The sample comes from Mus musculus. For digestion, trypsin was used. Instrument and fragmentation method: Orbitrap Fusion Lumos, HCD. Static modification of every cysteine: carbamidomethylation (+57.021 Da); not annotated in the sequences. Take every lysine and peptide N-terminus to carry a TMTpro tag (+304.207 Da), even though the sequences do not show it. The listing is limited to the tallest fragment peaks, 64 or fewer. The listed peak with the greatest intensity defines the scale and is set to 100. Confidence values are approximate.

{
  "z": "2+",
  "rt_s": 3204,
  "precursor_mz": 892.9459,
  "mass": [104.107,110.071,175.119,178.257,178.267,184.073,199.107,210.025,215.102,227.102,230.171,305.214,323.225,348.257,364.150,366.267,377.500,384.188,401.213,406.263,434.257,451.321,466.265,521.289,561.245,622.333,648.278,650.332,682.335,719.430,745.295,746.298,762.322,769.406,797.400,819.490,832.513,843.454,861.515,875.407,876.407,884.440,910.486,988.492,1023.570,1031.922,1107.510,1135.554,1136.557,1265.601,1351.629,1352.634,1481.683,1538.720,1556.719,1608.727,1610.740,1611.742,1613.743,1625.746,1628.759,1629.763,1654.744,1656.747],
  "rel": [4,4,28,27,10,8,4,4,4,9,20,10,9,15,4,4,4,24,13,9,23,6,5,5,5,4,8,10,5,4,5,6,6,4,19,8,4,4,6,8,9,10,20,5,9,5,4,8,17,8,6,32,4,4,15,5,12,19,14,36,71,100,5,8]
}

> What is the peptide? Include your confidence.
ESEFLLNSCPER [99%]

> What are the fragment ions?
y1	175.119
intact tag	305.214
internal-SEF	364.150
y3-NH3	384.188
y3	401.213
a1	406.263
b1	434.257
b2	521.289
y4	561.245
a3	622.333
y5	648.278
b3	650.332
y6-NH3	745.295
y6	762.322
a4	769.406
b4	797.400
y7	875.407
y7 M+1	876.407
parent-NH3++	884.440
b5	910.486
y8	988.492
b6	1023.570
y9	1135.554
y11	1351.629

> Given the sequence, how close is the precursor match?
The expected m/z is 892.9440, making the error +2.1 ppm.

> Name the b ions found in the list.
b1, b2, b3, b4, b5 and b6.

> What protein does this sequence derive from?
IgG receptor FcRn large subunit p51 (Fcgrt, Q61559), residues 174 to 185.